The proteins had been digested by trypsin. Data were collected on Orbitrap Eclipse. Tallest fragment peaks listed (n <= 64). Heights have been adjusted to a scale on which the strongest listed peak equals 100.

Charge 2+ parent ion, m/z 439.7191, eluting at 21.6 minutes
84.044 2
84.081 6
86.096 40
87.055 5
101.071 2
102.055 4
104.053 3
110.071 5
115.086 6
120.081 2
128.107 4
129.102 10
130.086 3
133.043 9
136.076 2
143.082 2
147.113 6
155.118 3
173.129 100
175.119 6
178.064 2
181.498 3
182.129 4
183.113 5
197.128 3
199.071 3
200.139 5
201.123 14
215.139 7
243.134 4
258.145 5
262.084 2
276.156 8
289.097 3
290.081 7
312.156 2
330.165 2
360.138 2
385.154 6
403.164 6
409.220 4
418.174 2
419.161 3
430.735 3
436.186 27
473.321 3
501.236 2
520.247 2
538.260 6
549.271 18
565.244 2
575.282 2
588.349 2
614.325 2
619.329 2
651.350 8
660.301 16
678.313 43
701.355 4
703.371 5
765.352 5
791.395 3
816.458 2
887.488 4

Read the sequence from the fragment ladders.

The precursor at m/z 439.7191 with charge 2+ has a neutral mass of 877.424 Da.

Here is the y series, read from the C-terminus and starting from water plus a proton (19.018):
y1 147.113: +128.095 = K
y2 276.156: +129.043 = E
y3 436.186: +160.030 = C(+57.02)
y4 549.271: +113.085 = L/I
y5 678.313: +129.042 = E
y6 791.395: +113.082 = L/I
Whole peptide (MH+) minus the last y ion: 87.04 = S

From the N-terminus, the b series, with one proton (1.007) as its origin:
b2 201.123: +200.116 = a gap, perhaps L/I + S, or T + V
b3 330.165: +129.042 = E

The assignment is SLEIC[+57.0215]EK, and calculation gives its mass as 877.422 Da. The mass differences alone cannot distinguish L from I.

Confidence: firm
Fragment assignments: y1 (147.113) | y2 (276.156) | y3 (436.186) | y4 (549.271) | y5 (678.313) | y6 (791.395) | b2 (201.123) | b3 (330.165) | y1-18 (129.102) | y1-17 (130.086) | y2-18 (258.145) | y3-18 (418.174) | y3-17 (419.161) | y5-18 (660.301) | b2-18 (183.113) | b3-18 (312.156) | a2 (173.129) | internal LE-28 (215.139) | internal LE (243.134) | internal C[+57.0215]E-28 (262.084) | internal C[+57.0215]E (290.081) | internal EIC[+57.0215]-18 (385.154) | internal EIC[+57.0215] (403.164) | immonium E-18 (84.044) | immonium K-17 (84.081) | immonium L/I (86.096) | immonium E (102.055) | immonium C(cam) (133.043)
Looks chimeric with: AAC[+57.0215]QALDDAVRK (3+, m/z 439.89): b2 (143.082) | y4 (473.321) | y5 (588.349) | y6 (703.371) | y7 (816.458) | y8 (887.488)